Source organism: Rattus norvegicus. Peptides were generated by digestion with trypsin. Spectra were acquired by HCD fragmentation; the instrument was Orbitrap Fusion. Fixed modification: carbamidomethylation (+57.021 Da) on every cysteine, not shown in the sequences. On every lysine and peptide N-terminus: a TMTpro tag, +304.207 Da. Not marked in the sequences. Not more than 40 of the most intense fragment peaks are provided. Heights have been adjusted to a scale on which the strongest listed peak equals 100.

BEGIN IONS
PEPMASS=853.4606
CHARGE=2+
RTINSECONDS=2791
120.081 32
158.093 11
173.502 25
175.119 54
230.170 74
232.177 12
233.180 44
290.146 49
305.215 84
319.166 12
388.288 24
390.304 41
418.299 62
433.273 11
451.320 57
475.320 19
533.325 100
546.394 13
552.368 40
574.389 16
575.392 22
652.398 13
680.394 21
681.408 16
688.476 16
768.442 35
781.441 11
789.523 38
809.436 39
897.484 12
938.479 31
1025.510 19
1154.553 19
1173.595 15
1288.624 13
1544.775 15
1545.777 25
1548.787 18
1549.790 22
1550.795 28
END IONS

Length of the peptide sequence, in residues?
It contains 9 residues.

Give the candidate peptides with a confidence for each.
1. LDFEESETK | 99%

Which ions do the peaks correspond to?
* 120.08 = immonium F
* 305.22 = intact tag
* 390.30 = a1
* 418.30 = b1
* 451.32 = y1
* 533.33 = b2
* 552.37 = y2
* 652.40 = a3
* 680.39 = b3
* 681.41 = y3
* 768.44 = y4
* 781.44 = a4
* 809.44 = b4
* 897.48 = y5
* 938.48 = b5
* 1025.51 = b6
* 1154.55 = b7
* 1173.60 = y7
* 1288.62 = y8

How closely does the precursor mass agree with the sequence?
The theoretical m/z is 853.4606, which gives an error of 0.0 ppm.

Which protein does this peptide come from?
Bromodomain containing 8 (Brd8, A0A8I6ATL0), residues 558 to 566.

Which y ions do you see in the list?
y1, y2, y3, y4, y5, y7 and y8.